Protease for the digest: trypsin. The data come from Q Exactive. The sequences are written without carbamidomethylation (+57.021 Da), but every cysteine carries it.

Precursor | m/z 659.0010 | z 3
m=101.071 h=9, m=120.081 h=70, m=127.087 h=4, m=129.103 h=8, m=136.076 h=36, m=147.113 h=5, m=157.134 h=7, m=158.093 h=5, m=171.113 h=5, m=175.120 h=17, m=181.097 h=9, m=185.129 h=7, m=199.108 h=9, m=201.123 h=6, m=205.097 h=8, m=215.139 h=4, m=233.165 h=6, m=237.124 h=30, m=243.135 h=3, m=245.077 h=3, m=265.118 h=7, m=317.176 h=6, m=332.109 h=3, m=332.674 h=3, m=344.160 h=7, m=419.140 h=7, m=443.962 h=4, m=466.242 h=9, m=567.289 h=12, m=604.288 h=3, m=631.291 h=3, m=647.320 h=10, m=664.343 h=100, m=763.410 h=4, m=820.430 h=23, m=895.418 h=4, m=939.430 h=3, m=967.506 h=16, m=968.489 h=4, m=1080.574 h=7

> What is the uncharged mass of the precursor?
Multiplying (m/z − 1.00728) by 3 gives a neutral mass of 1973.981 Da.

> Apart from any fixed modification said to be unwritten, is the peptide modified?
No modification to report.

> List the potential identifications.
TYSSEDLVIFGVPTYAGR (confidence 99%)

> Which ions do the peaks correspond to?
175.120 y(1)+, 466.242 y(4)+, 567.289 y(5)+, 664.343 y(6)+, 332.674 y(6)++, 763.410 y(7)+, 820.430 y(8)+, 967.506 y(9)+, 1080.574 y(10)+, 265.118 b(2)+, 158.093 y(1)-NH3+, 647.320 y(6)-NH3+, 237.124 a(2)+, 171.113 internal PT-CO, 181.097 internal PT-H2O, 199.108 internal PT, 205.097 internal FG, 245.077 internal ED, 332.109 internal SED, 419.140 internal SSED, 120.081 immonium F, 136.076 immonium Y

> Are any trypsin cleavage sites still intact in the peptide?
Missed cleavages: none.

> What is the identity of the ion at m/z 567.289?
The ion y(5)+ accounts for m/z 567.289: the last 5 residues (TYAGR), charge 1+.

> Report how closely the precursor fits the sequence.
The error is +3.9 ppm, given a calculated m/z of 658.9984.

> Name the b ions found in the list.
b2.